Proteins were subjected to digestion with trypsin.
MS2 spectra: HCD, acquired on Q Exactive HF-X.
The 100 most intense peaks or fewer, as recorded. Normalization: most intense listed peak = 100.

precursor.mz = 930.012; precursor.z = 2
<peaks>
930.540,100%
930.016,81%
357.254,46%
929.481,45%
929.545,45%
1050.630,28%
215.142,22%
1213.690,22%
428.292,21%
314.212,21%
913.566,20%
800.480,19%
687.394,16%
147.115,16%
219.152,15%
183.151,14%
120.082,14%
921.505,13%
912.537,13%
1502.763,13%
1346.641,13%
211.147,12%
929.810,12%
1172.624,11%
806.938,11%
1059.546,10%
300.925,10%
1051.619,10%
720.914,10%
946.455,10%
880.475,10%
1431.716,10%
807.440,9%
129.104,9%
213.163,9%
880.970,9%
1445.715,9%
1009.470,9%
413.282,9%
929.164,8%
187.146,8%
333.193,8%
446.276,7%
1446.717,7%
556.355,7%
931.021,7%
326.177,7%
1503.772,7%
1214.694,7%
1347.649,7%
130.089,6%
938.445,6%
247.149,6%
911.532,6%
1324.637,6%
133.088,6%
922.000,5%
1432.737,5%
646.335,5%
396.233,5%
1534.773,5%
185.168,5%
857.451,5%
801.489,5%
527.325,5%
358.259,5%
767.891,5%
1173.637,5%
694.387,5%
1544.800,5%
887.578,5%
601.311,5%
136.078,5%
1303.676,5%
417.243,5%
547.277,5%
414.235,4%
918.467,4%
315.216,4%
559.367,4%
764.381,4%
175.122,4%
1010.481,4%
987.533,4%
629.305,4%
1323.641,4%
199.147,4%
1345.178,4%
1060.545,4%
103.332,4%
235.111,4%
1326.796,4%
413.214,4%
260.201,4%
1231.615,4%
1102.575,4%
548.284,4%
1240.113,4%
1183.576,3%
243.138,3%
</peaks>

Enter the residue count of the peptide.
Its length is 16 residues.

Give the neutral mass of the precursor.
It comes to 1858.009 Da, via (m/z − 1.00728) × 2.

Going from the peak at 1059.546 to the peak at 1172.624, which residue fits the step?
Difference 113.078, in line with leucine or isoleucine (L/I) (residue mass 113.084).

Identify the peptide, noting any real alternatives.
VFGDNLYHLLMQAPLK [confident, 99%]

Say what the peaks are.
y1 +K (147.115) | y2 +L (260.201) | y3 +P (357.254) | y4 +A (428.292) | y5 +Q (556.355) | y6 +M (687.394) | y7 +L (800.480) | y8 +L (913.566) | y9 +H (1050.630) | y10 +Y (1213.690) | y12++ +NL (720.914) | y14++ +GD (806.938) | y15++ +F (880.475) | b2 +VF (247.149) | b6 (646.335) | b8 +YH (946.455) | b9 +L (1059.546) | b10 +L (1172.624) | b11 +M (1303.676) | b12 +Q (1431.716) | b13 +A (1502.763) | y1-H2O (129.104) | y1-NH3 (130.089) | b6-NH3 (629.305) | a2 (219.152) | parent-NH3++ (921.505) | parent++ (930.016) | internal-PL-CO (183.151) | internal-PL (211.147) | immonium F (120.082) | immonium Y (136.078) | y3 isotope (358.259) | y7 isotope (801.489) | y14++ isotope (807.440) | y15++ isotope (880.970) | parent-NH3++ isotope (922.000) | b9 isotope (1060.545) | y10 isotope (1214.694) | b13 isotope (1503.772)

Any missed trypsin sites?
Zero missed sites.

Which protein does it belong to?
RNA-binding transcriptional accessory protein (KII88_06295, A0AB35FZN1, Leuconostoc gelidum), residues 311 to 326 (other genes whose proteins hold it: 1).